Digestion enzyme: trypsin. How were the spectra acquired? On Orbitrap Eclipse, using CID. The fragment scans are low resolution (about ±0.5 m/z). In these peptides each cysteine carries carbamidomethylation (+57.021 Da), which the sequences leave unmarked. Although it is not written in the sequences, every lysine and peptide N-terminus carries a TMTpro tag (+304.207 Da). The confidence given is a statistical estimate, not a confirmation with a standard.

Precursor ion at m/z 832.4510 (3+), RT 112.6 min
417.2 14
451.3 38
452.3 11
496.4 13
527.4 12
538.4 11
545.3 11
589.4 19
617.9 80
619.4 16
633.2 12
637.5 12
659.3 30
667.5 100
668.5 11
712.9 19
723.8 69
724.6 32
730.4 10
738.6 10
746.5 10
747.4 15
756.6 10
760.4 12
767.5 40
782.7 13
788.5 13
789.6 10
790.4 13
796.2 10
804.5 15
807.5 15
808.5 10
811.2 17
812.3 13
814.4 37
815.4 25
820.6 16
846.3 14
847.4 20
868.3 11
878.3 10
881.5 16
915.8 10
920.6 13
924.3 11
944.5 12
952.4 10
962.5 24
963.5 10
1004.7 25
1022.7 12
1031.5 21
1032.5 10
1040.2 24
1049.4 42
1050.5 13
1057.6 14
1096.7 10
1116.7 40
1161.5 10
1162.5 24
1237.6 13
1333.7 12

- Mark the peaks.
  b10 2+: 667.5
b9 2+: 617.9
b11 2+: 723.8
y10: 1049.4
b12 2+: 767.5
y6: 659.3
b17 2+: 1004.7
y9: 962.5
b18 2+: 1040.2
y11: 1162.5
y8: 847.4
b4: 807.5
y3: 417.2
y16 2+: 788.5
b5: 920.6
y10 isotope: 1050.5
b10: 1333.7
y9-H2O: 944.5
y7: 760.4
y5: 545.3
y9 isotope: 963.5
b19 2+: 1096.7

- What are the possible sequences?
  IFELLADAGVISDSTNGALER (0.99)

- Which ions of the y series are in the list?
  y3, y5, y6, y7, y8, y9, y10, y11 and y16.

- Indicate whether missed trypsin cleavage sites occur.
  No, none.

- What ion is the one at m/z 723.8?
  Ion b11 2+ is the peak at m/z 723.8: the first 11 residues (IFELLADAGVI), charge 2+.